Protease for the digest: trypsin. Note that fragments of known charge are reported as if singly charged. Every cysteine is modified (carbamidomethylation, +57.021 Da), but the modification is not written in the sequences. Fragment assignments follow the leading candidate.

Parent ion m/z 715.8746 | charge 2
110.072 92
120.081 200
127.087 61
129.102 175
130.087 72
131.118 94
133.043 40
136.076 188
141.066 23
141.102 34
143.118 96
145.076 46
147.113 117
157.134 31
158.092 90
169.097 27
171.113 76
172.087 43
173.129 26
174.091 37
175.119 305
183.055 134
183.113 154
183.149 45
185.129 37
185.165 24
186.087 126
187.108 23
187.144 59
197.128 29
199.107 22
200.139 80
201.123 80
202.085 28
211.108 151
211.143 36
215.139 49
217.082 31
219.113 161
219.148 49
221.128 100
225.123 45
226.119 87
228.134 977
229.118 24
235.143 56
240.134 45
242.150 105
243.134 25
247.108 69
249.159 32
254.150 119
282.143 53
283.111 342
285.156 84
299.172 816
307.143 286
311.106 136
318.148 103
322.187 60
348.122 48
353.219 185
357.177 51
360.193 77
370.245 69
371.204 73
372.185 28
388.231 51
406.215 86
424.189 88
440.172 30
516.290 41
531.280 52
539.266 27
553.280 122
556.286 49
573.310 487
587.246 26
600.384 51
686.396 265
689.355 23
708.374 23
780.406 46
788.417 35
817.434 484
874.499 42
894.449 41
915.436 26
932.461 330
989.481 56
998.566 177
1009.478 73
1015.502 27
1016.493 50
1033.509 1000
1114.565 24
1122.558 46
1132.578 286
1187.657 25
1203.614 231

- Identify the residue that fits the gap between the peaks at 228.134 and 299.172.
  gap=71.038; residue=alanine (A); residue mass=71.037

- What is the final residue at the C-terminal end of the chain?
  R (arginine).

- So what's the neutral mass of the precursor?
  1429.735 Da [(m/z − 1.00728) × 2].

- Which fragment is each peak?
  {"y1 +R": 175.119, "y3 +NV": 388.231, "y4 +Q": 516.290, "y5 +G": 573.310, "y6 +I": 686.396, "y7 +M": 817.434, "y8 +D": 932.461, "y9 +T": 1033.509, "y10 +V": 1132.578, "y11 +A": 1203.614, "b2 +LN": 228.134, "b3 +A": 299.172, "y1-NH3": 158.092, "y3-NH3": 371.204, "y5-NH3": 556.286, "y8-NH3": 915.436, "y9-H2O": 1015.502, "y10-H2O": 1114.565, "b2-NH3": 211.108, "b3-NH3": 282.143, "a2": 200.139, "int(AV-CO)": 143.118, "int(AV)": 171.113, "int(VT-CO)": 173.129, "int(VT-H2O)": 183.113, "int(NA)": 186.087, "int(VT)": 201.123, "int(TD)": 217.082, "int(NAV)": 285.156, "int(TDM)": 348.122}

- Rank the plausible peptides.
  LNAVTDMIGQNVR 0.99

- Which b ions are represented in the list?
  b2 and b3.

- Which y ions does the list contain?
  y1, y3, y4, y5, y6, y7, y8, y9, y10 and y11.

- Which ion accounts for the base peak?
  The m/z 1033.509 peak is y9, meaning the last 9 residues (TDMIGQNVR), charge 1+.

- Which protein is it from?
  non-specific serine/threonine protein kinase (SFRICE_002002, A0A2H1W2F8, Spodoptera frugiperda), residues 110 to 122; it is shared, with other genes numbering 1.